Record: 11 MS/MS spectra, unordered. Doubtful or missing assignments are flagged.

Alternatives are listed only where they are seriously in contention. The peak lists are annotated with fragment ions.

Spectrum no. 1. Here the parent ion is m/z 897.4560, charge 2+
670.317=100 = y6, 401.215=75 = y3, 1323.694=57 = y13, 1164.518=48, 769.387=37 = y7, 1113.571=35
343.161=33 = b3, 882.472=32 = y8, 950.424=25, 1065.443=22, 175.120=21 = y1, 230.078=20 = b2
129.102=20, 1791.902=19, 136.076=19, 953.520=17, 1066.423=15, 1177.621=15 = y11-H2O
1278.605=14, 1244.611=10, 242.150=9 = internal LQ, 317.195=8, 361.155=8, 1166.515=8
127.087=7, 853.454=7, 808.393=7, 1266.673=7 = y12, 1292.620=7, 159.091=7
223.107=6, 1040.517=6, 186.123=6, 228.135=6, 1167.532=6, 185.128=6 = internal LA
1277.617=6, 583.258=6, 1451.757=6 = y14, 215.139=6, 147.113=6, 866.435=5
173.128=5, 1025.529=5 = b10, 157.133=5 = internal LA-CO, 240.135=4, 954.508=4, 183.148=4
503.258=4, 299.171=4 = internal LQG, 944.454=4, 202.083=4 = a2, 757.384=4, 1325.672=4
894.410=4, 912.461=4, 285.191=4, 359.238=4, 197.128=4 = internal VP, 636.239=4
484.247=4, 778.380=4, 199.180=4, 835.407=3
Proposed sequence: NDLQGAT[Formyl]LAIVPGDPER
Reliability: strong
Chemical formula: C76H124N22O28 | Calculated monoisotopic mass: 1792.8955 Da | Precursor mass error: +1.1 ppm | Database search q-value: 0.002 | Measured neutral mass: 1792.897 Da

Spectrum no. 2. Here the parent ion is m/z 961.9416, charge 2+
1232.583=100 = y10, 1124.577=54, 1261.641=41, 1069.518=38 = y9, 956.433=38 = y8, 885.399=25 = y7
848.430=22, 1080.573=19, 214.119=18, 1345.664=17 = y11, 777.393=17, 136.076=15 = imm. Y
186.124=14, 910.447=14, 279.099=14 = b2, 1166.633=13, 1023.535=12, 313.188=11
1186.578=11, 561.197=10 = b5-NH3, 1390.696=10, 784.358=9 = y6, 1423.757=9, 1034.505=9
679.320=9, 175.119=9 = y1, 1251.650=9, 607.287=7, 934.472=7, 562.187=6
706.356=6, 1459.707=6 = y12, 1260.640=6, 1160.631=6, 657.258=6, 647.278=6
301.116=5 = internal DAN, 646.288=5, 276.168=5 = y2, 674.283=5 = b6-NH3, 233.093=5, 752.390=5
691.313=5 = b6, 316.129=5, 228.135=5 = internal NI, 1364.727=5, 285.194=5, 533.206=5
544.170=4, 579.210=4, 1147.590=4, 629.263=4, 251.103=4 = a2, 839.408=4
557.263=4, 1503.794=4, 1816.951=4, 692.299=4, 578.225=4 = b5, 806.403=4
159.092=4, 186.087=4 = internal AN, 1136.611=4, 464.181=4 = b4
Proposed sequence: YDANNIYLATTYS[Formyl]ETR
Reliability: weak
Next best: YDANNIYLATT[Formyl]YSETR (very weak)
Too few site-determining ions to place the modification firmly.
Measured neutral mass: 1921.869 Da

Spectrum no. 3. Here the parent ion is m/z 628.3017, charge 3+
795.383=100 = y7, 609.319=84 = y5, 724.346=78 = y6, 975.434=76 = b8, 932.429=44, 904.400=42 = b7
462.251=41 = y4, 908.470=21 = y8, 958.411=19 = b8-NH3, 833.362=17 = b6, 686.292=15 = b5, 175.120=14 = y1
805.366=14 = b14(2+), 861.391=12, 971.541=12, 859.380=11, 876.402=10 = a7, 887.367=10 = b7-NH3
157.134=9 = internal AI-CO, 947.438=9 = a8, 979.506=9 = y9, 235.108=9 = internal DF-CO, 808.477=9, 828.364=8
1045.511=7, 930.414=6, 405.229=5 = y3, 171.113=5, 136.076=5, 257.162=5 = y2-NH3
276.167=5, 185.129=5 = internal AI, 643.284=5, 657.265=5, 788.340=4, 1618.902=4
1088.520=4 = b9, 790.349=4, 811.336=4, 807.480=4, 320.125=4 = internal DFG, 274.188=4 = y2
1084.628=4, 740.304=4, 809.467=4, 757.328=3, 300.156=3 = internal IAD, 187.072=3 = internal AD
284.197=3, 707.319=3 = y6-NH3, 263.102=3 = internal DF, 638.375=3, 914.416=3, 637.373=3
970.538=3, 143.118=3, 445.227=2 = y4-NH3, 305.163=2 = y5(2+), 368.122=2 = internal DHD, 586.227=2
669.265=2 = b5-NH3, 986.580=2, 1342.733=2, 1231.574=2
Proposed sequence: FK[Carbamyl]DHDFAAIADFGMVR
Reliability: strong
Chemical formula: C85H123N23O24S | Calculated monoisotopic mass: 1881.8832 Da | Precursor mass error: +0.0 ppm | Measured neutral mass: 1881.883 Da

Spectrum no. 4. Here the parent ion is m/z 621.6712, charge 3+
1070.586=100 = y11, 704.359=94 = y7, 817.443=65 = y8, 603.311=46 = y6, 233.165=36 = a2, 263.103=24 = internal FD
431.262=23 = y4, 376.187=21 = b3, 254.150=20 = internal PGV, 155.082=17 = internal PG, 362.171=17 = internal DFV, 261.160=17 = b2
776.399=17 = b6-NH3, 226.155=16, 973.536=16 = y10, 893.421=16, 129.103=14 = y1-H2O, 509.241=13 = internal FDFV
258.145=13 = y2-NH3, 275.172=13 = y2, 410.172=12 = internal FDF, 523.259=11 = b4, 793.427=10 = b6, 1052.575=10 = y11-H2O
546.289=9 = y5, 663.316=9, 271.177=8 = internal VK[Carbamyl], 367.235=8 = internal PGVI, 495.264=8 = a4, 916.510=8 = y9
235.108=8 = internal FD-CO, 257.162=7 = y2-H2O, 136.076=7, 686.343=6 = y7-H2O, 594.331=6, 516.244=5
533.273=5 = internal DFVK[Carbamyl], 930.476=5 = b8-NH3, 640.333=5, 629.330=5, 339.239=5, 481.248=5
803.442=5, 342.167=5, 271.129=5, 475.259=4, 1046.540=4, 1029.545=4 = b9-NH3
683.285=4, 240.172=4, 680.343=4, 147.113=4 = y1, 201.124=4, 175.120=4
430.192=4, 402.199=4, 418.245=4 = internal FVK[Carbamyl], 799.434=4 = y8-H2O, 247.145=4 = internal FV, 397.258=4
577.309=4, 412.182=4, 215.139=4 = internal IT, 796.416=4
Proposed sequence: IFDFVK[Carbamyl]PGVITGDGVQK
Reliability: strong
Chemical formula: C86H135N21O25 | Calculated monoisotopic mass: 1861.9938 Da | Precursor mass error: -1.1 ppm | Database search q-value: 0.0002 | Measured neutral mass: 1861.992 Da

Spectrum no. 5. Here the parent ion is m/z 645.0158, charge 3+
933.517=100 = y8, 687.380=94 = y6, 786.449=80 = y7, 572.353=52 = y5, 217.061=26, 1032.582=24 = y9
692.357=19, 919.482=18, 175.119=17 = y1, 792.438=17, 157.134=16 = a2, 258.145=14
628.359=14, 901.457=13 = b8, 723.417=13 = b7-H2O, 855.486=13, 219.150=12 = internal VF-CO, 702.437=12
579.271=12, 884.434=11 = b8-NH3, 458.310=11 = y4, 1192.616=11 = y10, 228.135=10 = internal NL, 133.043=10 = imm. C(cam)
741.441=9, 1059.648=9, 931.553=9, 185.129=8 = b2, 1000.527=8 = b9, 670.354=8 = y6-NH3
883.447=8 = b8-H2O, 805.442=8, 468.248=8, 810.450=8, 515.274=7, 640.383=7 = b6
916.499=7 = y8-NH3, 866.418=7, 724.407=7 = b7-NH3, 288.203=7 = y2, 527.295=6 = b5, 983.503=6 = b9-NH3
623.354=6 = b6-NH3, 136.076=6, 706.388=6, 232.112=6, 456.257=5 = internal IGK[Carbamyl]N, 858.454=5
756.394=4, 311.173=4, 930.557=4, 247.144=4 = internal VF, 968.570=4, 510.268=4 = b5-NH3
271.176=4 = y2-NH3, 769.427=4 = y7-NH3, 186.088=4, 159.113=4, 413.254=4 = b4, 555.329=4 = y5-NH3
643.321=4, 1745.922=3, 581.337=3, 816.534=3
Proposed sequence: AIGK[Carbamyl]NLTC[Carbamidomethyl]VFVDNGLLR
Reliability: weak
Next best: [Carbamyl]-AIGKNLTC[Carbamidomethyl]VFVDNGLLR (very weak)
Too few site-determining ions to place the modification firmly.
Measured neutral mass: 1932.026 Da

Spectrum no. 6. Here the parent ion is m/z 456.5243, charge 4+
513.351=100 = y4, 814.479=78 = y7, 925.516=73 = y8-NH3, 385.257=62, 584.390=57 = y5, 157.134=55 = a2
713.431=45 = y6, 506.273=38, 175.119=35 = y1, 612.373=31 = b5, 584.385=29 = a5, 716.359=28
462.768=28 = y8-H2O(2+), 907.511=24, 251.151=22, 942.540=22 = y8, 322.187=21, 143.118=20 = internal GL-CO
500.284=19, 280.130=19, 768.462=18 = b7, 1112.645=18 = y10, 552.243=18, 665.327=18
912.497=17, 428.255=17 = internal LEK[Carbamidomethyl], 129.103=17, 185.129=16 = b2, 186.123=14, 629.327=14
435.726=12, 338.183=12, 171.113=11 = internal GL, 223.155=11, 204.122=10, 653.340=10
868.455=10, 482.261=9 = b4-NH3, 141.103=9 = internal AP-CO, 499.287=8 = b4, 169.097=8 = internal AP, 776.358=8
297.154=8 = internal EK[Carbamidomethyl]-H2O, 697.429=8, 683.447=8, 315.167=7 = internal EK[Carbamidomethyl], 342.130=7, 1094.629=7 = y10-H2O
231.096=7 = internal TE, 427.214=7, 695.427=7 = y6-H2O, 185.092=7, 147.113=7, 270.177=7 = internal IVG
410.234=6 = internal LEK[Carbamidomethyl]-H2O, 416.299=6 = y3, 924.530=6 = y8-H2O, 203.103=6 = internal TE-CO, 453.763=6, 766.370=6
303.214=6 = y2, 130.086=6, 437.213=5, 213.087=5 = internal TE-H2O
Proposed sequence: ALEK[Carbamidomethyl]IVGLQTEAPLKR
Reliability: very weak
Next best: ALE[Carbamidomethyl]KIVGLQTEAPLKR (very weak); [Carbamidomethyl]-ALEKIVGLQTEAPLKR (very weak)
Too few site-determining ions to place the modification firmly.
Measured neutral mass: 1822.068 Da

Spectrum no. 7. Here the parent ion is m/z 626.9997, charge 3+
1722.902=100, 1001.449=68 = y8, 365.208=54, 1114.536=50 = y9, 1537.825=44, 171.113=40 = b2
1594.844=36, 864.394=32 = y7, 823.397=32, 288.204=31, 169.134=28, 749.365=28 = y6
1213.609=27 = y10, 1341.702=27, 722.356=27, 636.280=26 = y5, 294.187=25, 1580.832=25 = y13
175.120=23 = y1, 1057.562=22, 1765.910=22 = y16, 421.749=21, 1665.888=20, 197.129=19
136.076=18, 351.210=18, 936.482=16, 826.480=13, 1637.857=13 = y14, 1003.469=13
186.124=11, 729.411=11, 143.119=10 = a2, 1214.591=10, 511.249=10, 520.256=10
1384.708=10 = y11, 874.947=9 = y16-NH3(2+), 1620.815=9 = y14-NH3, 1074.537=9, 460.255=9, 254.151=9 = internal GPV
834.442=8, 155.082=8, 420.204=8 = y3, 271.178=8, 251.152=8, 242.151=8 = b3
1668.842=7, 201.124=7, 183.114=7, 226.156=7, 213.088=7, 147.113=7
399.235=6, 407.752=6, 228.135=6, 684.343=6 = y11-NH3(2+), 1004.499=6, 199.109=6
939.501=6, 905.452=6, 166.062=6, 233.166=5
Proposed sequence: IGAGPVK[Carbamyl]VIHDISEMNR
Reliability: strong
Chemical formula: C80H135N25O25S | Calculated monoisotopic mass: 1877.9782 Da | Precursor mass error: -0.5 ppm | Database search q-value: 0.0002 | Measured neutral mass: 1877.977 Da

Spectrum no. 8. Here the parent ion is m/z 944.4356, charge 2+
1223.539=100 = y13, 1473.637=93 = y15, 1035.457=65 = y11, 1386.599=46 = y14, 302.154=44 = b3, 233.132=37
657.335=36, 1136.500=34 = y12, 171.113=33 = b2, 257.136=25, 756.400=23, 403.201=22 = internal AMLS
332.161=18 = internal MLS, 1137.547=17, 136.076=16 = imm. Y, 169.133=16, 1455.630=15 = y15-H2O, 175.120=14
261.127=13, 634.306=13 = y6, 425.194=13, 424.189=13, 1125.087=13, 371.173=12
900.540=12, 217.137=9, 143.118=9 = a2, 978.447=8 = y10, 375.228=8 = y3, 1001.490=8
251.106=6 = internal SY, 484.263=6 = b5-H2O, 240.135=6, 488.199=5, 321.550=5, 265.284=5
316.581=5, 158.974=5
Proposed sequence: VAMLSYSTGTS[Formyl]GAGSDVEK
Reliability: weak
Next best: VAMLSYSTGT[Formyl]SGAGSDVEK (very weak)
Too few site-determining ions to place the modification firmly.
Measured neutral mass: 1886.857 Da

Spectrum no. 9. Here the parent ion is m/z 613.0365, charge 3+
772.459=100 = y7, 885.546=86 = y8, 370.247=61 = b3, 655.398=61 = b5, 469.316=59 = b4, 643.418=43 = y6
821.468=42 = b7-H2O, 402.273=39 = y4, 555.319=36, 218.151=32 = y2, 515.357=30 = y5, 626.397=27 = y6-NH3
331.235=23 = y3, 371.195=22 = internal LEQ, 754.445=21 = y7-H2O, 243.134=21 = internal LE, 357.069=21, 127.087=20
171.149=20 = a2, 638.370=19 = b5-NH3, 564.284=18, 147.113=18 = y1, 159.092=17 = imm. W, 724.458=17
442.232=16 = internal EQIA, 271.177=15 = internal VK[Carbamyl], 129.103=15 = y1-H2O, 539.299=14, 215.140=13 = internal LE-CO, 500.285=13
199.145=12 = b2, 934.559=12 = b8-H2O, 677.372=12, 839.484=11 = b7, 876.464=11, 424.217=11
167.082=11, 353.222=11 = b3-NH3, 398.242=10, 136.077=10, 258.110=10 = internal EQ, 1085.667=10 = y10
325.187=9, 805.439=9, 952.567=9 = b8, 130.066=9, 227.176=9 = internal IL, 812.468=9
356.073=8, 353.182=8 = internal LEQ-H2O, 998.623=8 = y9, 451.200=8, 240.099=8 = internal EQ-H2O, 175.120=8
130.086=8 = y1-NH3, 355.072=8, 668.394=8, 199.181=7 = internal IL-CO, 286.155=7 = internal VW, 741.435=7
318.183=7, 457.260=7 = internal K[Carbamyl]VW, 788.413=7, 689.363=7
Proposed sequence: VVK[Carbamyl]VWPSILEQIAIAK
Reliability: moderate
Next best: [Carbamyl]-VVKVWPSILEQIAIAK (very weak)
Too few site-determining ions to place the modification firmly.
Measured neutral mass: 1836.088 Da

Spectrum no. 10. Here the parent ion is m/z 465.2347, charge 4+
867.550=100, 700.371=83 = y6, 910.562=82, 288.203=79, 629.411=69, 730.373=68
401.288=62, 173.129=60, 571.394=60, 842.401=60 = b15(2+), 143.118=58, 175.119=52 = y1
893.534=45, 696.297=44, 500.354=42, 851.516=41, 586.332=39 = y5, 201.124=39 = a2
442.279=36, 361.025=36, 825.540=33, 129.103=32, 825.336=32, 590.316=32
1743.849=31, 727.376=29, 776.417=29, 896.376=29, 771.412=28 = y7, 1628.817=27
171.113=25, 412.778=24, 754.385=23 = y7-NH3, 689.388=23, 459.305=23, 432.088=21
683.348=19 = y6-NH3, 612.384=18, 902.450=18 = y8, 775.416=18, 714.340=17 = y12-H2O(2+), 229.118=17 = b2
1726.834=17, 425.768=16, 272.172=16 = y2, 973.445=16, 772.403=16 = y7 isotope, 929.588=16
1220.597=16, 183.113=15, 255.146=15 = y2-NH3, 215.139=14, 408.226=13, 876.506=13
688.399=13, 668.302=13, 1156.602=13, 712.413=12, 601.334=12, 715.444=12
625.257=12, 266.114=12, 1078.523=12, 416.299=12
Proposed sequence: LDALREEQ[Deamidated]MANGEKPR
Reliability: moderate
Next best: LDALREEQMANGEKPR at M+1 (very weak); LDELREAQMANGEKPR at M+1 (very weak)
Measured neutral mass: 1856.910 Da

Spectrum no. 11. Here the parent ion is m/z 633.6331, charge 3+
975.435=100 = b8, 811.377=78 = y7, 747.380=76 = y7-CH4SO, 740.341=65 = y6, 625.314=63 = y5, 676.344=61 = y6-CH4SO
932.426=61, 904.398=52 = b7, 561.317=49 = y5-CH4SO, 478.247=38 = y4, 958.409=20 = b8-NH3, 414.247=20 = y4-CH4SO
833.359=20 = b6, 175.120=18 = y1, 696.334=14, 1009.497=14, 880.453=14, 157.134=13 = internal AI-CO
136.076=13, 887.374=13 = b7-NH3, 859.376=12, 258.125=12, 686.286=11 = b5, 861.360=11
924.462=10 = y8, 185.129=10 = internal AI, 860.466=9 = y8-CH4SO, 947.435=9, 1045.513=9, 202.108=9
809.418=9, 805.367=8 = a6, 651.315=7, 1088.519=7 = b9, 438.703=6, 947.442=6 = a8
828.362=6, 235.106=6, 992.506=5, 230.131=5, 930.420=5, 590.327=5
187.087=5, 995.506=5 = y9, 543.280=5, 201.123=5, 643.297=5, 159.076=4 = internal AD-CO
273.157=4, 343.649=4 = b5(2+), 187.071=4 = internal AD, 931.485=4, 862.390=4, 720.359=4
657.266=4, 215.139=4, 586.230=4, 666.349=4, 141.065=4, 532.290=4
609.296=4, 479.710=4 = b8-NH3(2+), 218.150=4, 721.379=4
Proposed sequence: FK[Carbamyl]DHDFAAIADFGM[Oxidation]VR
Reliability: strong
Chemical formula: C85H123N23O25S | Calculated monoisotopic mass: 1897.8781 Da | Precursor mass error: -0.3 ppm | Measured neutral mass: 1897.877 Da

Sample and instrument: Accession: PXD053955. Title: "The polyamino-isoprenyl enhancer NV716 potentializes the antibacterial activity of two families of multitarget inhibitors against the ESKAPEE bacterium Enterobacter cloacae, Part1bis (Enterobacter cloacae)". The analysed material came from Enterobacter cloacae. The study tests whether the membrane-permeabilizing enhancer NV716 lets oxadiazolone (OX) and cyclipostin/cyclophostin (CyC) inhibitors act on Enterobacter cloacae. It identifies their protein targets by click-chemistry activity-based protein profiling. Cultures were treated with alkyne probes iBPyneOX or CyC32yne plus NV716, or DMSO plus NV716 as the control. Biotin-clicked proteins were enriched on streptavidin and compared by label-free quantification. Proteolytic enzyme: trypsin. Instrument for these spectra: Q Exactive Plus. Where isotope peaks gave a fragment's charge, it was converted to its singly charged m/z.